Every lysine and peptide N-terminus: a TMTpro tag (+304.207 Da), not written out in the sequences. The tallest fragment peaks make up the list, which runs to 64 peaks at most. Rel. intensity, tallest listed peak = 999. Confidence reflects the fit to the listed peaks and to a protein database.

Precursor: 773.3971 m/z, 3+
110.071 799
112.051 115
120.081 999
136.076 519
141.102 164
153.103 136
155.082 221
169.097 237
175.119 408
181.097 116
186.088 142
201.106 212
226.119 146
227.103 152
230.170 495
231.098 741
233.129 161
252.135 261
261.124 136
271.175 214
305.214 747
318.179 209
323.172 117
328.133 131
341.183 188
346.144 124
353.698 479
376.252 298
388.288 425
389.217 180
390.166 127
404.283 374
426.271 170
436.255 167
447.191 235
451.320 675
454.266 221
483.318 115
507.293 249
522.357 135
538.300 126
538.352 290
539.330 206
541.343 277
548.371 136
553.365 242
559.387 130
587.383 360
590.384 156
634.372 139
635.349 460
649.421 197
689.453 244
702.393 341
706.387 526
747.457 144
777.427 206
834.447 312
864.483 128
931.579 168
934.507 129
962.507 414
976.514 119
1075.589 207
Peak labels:
  231.098 y2
  376.252 b1
  507.293 b2
  635.349 b3
  706.387 b4
  777.427 b5
  834.447 b6
  962.507 b7
  1075.589 b8
  934.507 a7
  305.214 whole tag
Top candidate: AMQAAGQIPATALLPTM[Oxidation]TPD
Reliability: strong
Mods: oxidation on M17; Calculated monoisotopic mass: 2317.1982 Da; Precursor mass error: -12.4 ppm; Explained intensity: 25%; Cleavages seen: 9 of 19; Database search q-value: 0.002; Source protein: Splicing factor U2AF 65 kDa subunit (U2AF2, P26368); Residues: 109-128; Species: Homo sapiens; Cleavage: one end was not made by the enzyme

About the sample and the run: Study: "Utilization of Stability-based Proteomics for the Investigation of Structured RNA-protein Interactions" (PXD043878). Organism of origin: Homo sapiens. Sample details: strain: LNCaP; material: nuclear lysate. The sample was digested using trypsin. The instrument was Orbitrap Exploris 480, and the fragmentation method was HCD.